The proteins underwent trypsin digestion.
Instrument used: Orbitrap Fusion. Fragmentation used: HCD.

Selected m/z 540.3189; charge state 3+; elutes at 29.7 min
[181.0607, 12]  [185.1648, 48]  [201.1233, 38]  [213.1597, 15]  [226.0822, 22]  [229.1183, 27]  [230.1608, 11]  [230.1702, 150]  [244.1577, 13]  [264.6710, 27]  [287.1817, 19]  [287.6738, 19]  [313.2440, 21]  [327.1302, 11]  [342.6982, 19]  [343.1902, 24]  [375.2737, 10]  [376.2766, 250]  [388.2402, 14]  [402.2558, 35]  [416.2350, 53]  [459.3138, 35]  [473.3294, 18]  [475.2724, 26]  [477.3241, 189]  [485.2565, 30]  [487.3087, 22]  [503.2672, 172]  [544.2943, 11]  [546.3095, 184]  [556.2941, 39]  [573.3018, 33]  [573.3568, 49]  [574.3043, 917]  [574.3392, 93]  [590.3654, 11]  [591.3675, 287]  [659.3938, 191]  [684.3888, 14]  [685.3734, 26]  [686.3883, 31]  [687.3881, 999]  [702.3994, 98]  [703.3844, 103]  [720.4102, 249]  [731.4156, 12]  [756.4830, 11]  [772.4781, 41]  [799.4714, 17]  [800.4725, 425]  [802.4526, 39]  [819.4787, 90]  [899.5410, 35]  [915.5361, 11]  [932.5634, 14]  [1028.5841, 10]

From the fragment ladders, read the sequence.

The precursor is at m/z 540.3189, its charge is 3+, and its neutral mass is 1617.935 Da.

The y series goes from the C-terminus, and its starting value is water plus a proton (19.018):
y1 376.2766: +357.2588 = K(+229.16)
y2 477.3241: +101.0475 = T
y3 591.3675: +114.0434 = N
y4 720.4102: +129.0427 = E
y5 819.4787: +99.0685 = V
y6 932.5634: +113.0847 = L/I
From the last y ion up to MH+: 686.38 = a gap of unknown composition

b series | from N-terminus | start H+ (1.007):
b ion 416.2350: +415.2277 = a gap that fits W, or A + D, or E + G, after taking off the terminal +229.16 (order open)
b ion 503.2672: +87.0322 = S
b ion 574.3043: +71.0371 = A
b ion 687.3881: +113.0838 = L/I
b ion 800.4725: +113.0844 = L/I
b ion 899.5410: +99.0685 = V
b ion 1028.5841: +129.0431 = E
Difference between MH+ less water and the last b ion: 572.35 = a gap of unknown composition

These singly charged ions give only part of the sequence: <gap 415.2277>SALLVENTK[TMT6plex]. Mass does not tell L from I, so L stands for either.

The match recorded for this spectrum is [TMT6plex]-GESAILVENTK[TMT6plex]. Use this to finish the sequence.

415.2277: [TMT6plex]-GE, 415.227 by calculation
The whole peptide comes to 1617.934 Da, against 1617.935 measured.

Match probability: 99%
Annotation: 185.1648 -> internal LV-CO, 201.1233 -> internal VE-CO, 213.1597 -> internal LV, 229.1183 -> internal VE, 230.1608 -> y2-H2O++, 230.1702 -> cleaved tag, 287.1817 -> y3-H2O++, 287.6738 -> y3-NH3++, 376.2766 -> y1, 388.2402 -> a2, 416.2350 -> b2, 459.3138 -> y2-H2O, 475.2724 -> a3, 477.3241 -> y2, 485.2565 -> b3-H2O, 503.2672 -> b3, 546.3095 -> a4, 556.2941 -> b4-H2O, 573.3568 -> y3-H2O, 574.3043 -> b4, 574.3392 -> y3-NH3, 591.3675 -> y3, 659.3938 -> a5, 687.3881 -> b5, 702.3994 -> y4-H2O, 703.3844 -> y4-NH3, 720.4102 -> y4, 772.4781 -> a6, 800.4725 -> b6, 802.4526 -> y5-NH3, 819.4787 -> y5, 899.5410 -> b7, 915.5361 -> y6-NH3, 932.5634 -> y6, 1028.5841 -> b8